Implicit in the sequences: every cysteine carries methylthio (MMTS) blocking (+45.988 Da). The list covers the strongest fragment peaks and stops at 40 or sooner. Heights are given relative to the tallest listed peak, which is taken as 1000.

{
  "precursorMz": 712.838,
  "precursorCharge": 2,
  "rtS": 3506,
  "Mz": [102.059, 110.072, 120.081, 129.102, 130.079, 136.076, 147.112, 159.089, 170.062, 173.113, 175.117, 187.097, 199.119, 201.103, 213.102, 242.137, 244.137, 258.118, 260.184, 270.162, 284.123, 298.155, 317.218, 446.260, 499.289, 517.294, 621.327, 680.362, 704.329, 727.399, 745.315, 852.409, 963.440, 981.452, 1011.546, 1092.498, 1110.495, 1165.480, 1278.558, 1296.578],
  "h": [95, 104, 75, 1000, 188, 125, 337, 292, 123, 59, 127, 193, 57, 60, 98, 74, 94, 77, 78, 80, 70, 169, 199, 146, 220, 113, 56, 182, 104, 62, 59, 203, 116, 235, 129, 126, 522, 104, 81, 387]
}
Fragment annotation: [(129.102, "y1-H2O"), (1110.495, "y10"), (1296.578, "y11"), (147.112, "y1"), (159.089, "imm. W"), (981.452, "y9"), (499.289, "y5-H2O"), (852.409, "y8"), (317.218, "y3"), (680.362, "y6"), (298.155, "b2-NH3"), (446.260, "y4"), (136.076, "imm. Y"), (963.440, "y9-H2O"), (517.294, "y5"), (704.329, "prec-NH3++"), (1165.480, "b10"), (1278.558, "b11"), (745.315, "b6")]
Best match: KWEEGDYAEGLK
ID confidence: high
Chemical formula: C64H93N15O22 | Explained intensity: 69% | Cleavages seen: 10 of 11 | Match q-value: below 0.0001 | Residues the ladder does not order: G5-D6

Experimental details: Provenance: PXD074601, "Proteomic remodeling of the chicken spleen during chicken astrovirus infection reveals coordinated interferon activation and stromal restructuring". This one is from Gallus gallus. Recorded for this sample: strain: specific-pathogen-free White Leghorn; material: spleen; time: 4 days post-infection. Protein digestion was performed with trypsin. Acquisition was done on Q Exactive.